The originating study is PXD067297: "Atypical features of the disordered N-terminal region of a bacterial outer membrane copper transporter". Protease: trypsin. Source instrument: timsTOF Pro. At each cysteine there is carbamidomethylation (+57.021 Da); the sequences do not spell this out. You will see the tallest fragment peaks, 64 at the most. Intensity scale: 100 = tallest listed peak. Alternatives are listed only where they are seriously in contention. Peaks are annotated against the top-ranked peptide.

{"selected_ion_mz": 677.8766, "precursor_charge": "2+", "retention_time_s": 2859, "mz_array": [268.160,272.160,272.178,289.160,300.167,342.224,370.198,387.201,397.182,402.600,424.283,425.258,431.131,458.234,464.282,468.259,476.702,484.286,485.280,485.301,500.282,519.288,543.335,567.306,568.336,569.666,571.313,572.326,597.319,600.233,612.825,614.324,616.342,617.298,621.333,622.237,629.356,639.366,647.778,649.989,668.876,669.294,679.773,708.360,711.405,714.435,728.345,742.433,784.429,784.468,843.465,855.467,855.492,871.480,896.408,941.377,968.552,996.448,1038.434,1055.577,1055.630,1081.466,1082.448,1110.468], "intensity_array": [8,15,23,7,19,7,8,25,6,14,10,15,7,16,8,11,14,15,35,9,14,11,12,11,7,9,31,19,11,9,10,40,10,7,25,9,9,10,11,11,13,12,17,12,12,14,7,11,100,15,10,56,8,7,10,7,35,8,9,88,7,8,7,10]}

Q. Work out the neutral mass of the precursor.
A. (m/z − 1.00728) × 2 = 1353.739 Da.

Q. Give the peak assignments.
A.
289.160	y3 +GGR
485.280	y5 +PV
614.324	y6 +E
784.429	y8 +GI
855.467	y9 +A
968.552	y10 +L
1055.577	y11 +S
621.333	y12++ +W
300.167	b2 +LW
387.201	b3 +S
500.282	b4 +L
571.313	b5 +A
468.259	y5-NH3
519.288	y11-H2O++
612.825	y12-NH3++
272.178	a2
668.876	p-H2O++
272.160	int. SLA
458.234	int. WSLA

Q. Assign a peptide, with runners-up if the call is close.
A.
  LWSLAGIEPVGGR: 99%

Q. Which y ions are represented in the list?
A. y3, y5, y6, y8, y9, y10, y11 and y12.

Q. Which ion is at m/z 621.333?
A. At m/z 621.333: y12++, corresponding to the last 12 residues (WSLAGIEPVGGR), charge 2+.